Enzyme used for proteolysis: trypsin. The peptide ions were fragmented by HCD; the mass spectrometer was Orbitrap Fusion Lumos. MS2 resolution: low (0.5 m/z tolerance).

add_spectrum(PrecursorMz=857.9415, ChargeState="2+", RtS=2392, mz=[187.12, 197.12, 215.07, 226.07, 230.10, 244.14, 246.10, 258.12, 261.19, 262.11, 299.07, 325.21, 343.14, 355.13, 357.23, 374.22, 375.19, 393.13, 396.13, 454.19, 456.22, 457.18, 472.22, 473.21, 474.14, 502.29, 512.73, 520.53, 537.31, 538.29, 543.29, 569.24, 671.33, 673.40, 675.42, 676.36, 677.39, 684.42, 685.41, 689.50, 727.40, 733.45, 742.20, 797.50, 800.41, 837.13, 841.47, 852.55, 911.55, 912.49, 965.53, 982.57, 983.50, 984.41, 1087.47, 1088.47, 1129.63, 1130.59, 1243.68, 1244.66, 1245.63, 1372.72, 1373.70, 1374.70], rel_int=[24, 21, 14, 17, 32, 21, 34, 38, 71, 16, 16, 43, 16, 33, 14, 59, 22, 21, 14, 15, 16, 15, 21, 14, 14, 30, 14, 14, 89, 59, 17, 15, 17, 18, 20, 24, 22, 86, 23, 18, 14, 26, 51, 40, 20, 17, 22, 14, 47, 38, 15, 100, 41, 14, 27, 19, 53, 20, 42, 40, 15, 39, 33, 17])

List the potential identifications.
LTQENFANLFYLNK
Conf.: 99%
Competing matches: none

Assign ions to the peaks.
a2 = 187.12, b2-H2O = 197.12, b2 = 215.07, y2-NH3 = 244.14, y2 = 261.19, b3-H2O = 325.21, b3 = 343.14, y3-NH3 = 357.23, y3 = 374.22, b4-H2O = 454.19, y7(2+) = 456.22, b4 = 472.22, y4 = 537.31, b5-NH3 = 569.24, y5 = 684.42, y5 isotope = 685.41, b6 = 733.45, y6 = 797.50, y7 = 911.55, y8-NH3 = 965.53, y8 = 982.57, y8 isotope = 983.50, y9 = 1129.63, y9 isotope = 1130.59, y10 = 1243.68, y10 isotope = 1244.66, y11 = 1372.72, y11 isotope = 1373.70

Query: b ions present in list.
b2, b3, b4 and b6.

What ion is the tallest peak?
The m/z 982.57 peak is y8, meaning the last 8 residues (ANLFYLNK), charge 1+.